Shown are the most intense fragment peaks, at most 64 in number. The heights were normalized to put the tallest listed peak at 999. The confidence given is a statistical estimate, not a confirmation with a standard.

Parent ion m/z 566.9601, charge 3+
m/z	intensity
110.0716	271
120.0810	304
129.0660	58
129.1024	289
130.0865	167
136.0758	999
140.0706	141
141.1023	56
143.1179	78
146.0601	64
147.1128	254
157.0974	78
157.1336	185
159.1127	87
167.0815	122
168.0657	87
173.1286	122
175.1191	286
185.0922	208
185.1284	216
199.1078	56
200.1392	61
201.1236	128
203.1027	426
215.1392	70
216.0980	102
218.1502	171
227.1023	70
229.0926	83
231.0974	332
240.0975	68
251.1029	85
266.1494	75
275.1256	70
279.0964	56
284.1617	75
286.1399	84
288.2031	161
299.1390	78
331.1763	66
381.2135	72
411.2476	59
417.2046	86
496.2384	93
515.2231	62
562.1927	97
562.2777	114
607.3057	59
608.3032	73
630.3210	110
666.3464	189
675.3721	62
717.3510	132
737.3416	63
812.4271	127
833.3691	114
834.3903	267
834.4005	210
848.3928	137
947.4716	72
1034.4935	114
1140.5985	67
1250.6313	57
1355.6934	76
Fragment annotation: 110.0716 = H immonium; 129.1024 = y1-H2O; 130.0865 = y1-NH3; 147.1128 = y1; 200.1392 = y2-H2O; 201.1236 = y2-NH3; 203.1027 = a2; 218.1502 = y2; 231.0974 = b2; 562.2777 = y5; 675.3721 = y6; 812.4271 = y7; 1140.5985 = y10; 1355.6934 = y12
Possible identities:
* TELSQSLQHLSEQAK, probability 0.99
PTMs: none
Molecular formula: C71H119N21O27
Calculated monoisotopic mass: 1697.8584 Da
Share of listed intensity explained: 29%
Observed mass: 1697.858 Da
Residues whose order the peaks leave open: T1-E2, S4-Q5, S6-Q8, S11-Q13

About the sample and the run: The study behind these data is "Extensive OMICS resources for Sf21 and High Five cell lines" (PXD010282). Organisms in this study: Spodoptera frugiperda and Trichoplusia ni. Conditions of this sample: strain: Sf21; material: cells; extract: tryptic peptides, high pH reversed-phase prefractionated; method: MaxQuant Andromeda peak list, HCD FTMS. Peptides were generated by digestion with trypsin. Fragments with a clear isotope pattern were recalculated as singly charged ions.